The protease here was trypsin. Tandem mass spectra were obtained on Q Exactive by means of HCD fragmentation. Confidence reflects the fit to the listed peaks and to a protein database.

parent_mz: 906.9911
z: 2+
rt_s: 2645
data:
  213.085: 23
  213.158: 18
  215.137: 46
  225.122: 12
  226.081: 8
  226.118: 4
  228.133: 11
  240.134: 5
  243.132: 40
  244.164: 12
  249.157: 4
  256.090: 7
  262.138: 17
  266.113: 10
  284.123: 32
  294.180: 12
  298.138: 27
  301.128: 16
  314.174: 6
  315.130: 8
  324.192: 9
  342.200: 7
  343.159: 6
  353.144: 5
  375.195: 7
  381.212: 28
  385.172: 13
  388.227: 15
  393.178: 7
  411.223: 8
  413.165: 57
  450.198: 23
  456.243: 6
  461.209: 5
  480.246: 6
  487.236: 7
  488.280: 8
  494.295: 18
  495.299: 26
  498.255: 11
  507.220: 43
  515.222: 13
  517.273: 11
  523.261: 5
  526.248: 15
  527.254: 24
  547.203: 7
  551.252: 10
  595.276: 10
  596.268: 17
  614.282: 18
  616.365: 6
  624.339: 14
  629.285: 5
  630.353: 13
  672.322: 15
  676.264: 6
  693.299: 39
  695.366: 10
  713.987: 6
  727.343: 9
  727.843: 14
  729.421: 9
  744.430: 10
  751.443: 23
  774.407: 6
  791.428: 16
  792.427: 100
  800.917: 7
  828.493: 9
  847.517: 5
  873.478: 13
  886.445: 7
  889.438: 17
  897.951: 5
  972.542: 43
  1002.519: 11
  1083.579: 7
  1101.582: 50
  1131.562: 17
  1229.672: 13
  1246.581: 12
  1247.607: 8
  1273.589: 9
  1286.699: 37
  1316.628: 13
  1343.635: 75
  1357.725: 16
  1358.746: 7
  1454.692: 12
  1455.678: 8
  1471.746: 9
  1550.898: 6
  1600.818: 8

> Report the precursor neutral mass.
Computed: 1811.968 Da. Method: (m/z − 1.00728) × 2.

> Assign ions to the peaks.
388.23  y3 +NVR
517.27  y4 +E
630.35  y5 +I
729.42  y6 +V
828.49  y7 +V
972.54  y9 +GS
1101.58  y10 +E
1229.67  y11 +K
1286.70  y12 +G
1357.73  y13 +A
1600.82  y15 +EN
800.92  y15^2+
213.16  b2 +IV
342.20  b3 +E
456.24  b4 +N
1083.58  y10-H2O
324.19  b3-H2O
695.37  b7-NH3

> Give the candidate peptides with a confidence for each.
IVENAGKEGSVVIENVR
Confidence in the match: 99%
Other possibilities: none

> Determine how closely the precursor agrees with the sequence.
-3.6 ppm, based on a calculated m/z of 906.9943.

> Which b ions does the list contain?
b2, b3 and b4.

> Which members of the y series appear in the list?
y3, y4, y5, y6, y7, y9, y10, y11, y12, y13 and y15.